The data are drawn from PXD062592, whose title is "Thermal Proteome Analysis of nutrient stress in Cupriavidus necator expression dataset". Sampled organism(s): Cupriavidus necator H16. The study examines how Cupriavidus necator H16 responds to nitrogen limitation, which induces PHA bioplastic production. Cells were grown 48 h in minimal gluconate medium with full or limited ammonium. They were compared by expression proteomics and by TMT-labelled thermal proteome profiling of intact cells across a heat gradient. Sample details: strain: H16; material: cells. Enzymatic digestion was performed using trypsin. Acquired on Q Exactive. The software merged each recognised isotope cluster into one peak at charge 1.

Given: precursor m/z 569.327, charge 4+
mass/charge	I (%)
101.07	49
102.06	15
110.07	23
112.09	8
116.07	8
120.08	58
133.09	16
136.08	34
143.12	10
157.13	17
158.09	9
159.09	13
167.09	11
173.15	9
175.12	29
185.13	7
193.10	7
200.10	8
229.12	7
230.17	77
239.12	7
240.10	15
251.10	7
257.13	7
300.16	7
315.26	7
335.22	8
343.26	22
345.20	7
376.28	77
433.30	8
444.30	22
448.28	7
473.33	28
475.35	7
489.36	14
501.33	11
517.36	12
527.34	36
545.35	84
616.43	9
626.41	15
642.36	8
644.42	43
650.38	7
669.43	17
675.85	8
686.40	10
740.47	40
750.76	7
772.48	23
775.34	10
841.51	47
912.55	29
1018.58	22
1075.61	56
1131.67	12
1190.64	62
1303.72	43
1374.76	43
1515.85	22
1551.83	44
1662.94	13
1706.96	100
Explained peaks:
376.28 y1 +K(tmt)
475.35 y2 +V
669.43 y3 +H(cam)
335.22 y3++
740.47 y4 +A
841.51 y5 +T
912.55 y6 +A
1075.61 y7 +Y
1190.64 y8 +D
1303.72 y9 +I
1374.76 y10 +A
343.26 b1 +(tmt)-I
444.30 b2 +T
545.35 b3 +T
644.42 b4 +V
772.48 b5 +Q
527.34 b3-H2O
626.41 b4-H2O
315.26 a1
517.36 a3
616.43 a4
157.13 int(AI-CO)
185.13 int(AI)
200.10 int(QA)
229.12 int(ID)
257.13 int(QQ)
300.16 int(AID)
101.07 immonium Q
110.07 immonium H
136.08 immonium Y
230.17 intact tag
Call: (tmt)-ITTVQQAIDYATAH(cam)VK(tmt)
Certainty: 90%
Modifications: a TMT 6/10/11-plex tag on the N-terminus, carbamidomethylation on H14 and a TMT 6/10/11-plex tag on K16; Monoisotopic mass: 2273.2785 Da; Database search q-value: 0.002; Protein match: Acyl carrier protein (acpP, Q0K8M2); Species: Cupriavidus necator; Neutral mass: 2273.279 Da; Residues the ladder does not order: none